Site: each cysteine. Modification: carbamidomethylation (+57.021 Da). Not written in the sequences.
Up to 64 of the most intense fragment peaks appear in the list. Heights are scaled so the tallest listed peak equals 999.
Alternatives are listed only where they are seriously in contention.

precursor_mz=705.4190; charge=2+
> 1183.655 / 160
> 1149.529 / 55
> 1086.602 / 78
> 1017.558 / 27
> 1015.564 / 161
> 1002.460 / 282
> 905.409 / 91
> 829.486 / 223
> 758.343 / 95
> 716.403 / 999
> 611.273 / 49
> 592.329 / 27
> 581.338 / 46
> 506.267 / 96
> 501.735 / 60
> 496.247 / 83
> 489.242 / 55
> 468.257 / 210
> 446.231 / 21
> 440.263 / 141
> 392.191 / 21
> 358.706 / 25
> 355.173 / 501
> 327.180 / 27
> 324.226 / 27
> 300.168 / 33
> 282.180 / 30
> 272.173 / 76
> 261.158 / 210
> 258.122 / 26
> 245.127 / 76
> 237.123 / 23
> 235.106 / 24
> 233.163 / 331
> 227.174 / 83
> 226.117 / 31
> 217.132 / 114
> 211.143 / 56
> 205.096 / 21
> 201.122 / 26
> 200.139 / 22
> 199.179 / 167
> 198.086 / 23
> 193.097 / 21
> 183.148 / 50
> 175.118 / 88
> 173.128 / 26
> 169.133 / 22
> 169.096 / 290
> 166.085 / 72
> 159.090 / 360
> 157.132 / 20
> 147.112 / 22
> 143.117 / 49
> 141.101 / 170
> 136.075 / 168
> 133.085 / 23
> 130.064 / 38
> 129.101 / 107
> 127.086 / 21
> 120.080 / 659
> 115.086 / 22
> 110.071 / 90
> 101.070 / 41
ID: LLPAWLPLPSFR (near certain, 99%)
Modified residues: none
Chemical formula: C71H108N16O14
Explained intensity: 65%
Measured neutral mass: 1408.823 Da
Fragment assignments:
ion	m/z
imm F	120.08
internal-PA-CO	141.10
imm W	159.09
internal-PA	169.10
y1	175.12
internal-LP-CO	183.15
a2	199.18
internal-LP	211.14
b2	227.17
internal-SF	235.11
internal-AW	258.12
internal-WL-CO	272.17
internal-LPA	282.18
internal-WL	300.17
b3	324.23
internal-PAW	355.17
y6++	358.71
y3-NH3	392.19
internal-LPAW	468.26
y4-NH3	489.24
y4	506.27
b5	581.34
y10++	592.33
y6	716.40
y7	829.49
y8	1015.56
y9	1086.60
y10	1183.66

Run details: The protease used was trypsin. MS/MS fragmentation: HCD.